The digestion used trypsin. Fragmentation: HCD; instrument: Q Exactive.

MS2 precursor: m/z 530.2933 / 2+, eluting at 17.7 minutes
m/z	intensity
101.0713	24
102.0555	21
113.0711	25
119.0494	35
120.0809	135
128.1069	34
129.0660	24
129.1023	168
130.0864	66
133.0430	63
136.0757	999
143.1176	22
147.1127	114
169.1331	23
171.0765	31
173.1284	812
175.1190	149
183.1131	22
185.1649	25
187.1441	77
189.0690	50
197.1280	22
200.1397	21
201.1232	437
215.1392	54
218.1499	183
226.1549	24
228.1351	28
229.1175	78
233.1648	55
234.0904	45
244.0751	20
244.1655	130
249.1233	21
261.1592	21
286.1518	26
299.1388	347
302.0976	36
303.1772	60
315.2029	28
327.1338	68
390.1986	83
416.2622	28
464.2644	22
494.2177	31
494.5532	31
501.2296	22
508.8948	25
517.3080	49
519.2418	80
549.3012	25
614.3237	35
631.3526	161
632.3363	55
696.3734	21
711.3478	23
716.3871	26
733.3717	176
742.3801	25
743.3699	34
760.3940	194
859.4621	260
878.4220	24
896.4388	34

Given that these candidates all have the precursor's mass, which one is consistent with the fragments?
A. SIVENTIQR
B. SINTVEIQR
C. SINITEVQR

Answer A: SIVENTIQR. Compare the matched b and y ions: 8 for A, 5 for B and 5 for C.

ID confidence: 99%
Fragment assignments: 173.1284 -> a2, 201.1232 -> b2, 859.4621 -> y7, 760.3940 -> y6, 631.3526 -> y5, 175.1190 -> y1, 303.1772 -> y2, 517.3080 -> y4, 614.3237 -> y5-NH3, 743.3699 -> y6-NH3, 416.2622 -> y3, 286.1518 -> y2-NH3, 742.3801 -> y6-H2O, 101.0713 -> imm Q, 183.1131 -> b2-H2O, 102.0555 -> imm E